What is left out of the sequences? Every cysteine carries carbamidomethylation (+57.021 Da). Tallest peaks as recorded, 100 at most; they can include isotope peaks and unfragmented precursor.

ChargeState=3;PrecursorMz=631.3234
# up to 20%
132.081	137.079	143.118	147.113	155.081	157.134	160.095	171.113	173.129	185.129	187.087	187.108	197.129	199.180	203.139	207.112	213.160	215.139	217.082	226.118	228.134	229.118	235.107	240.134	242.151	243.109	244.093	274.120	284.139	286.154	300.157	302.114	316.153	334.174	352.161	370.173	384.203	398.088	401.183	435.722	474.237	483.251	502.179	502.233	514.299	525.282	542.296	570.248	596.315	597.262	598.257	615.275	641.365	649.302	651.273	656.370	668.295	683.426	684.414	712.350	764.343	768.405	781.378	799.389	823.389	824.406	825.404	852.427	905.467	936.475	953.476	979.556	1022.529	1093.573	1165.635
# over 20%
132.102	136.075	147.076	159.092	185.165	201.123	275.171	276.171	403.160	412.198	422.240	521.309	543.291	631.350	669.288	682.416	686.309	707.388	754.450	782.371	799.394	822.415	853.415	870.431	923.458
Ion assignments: 147.076 y1, 275.171 y2, 422.240 y3, 521.309 y4, 707.388 y5, 822.415 y6, 923.458 y7, 1022.529 y8, 1093.573 y9, 615.275 b6, 686.309 b7, 799.394 b8, 870.431 b9, 597.262 b6-H2O, 668.295 b7-H2O, 669.288 b7-NH3, 781.378 b8-H2O, 782.371 b8-NH3, 852.427 b9-H2O, 143.118 int. AV-CO, 157.134 int. LA-CO, 171.113 int. AV, 173.129 int. VT-CO, 185.129 int. LA, 201.123 int. VT, 217.082 int. TD, 229.118 int. DL, 243.109 int. NQ, 244.093 int. QD, 274.120 int. DW-CO, 276.171 int. FK, 286.154 int. WV, 300.157 int. DLA, 302.114 int. DW, 401.183 int. DWV, 403.160 int. TDW, 502.233 int. VTDW, 159.092 W immonium, 160.095 W immonium isotope
First choice: SGNQDLALAVTDWVFKQ (secure)
Elemental formula: C85H130N22O27 | Theoretical neutral mass: 1890.9476 Da | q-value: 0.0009 | Source protein: Dolichyl-diphosphooligosaccharide--protein glycosyltransferase 48 kDa subunit (NEMVEDRAFT_v1g186036, A7S5W3) | Residues: 269-285 | Observed mass: 1890.948 Da | Residues the ladder does not order: S1-L6

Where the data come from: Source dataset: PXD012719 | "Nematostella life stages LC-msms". Species: Nematostella vectensis. The protease used was trypsin. What were the spectra measured on? Q Exactive. Multiply charged fragments may be listed at their singly charged m/z, since the data were charge-deconvoluted.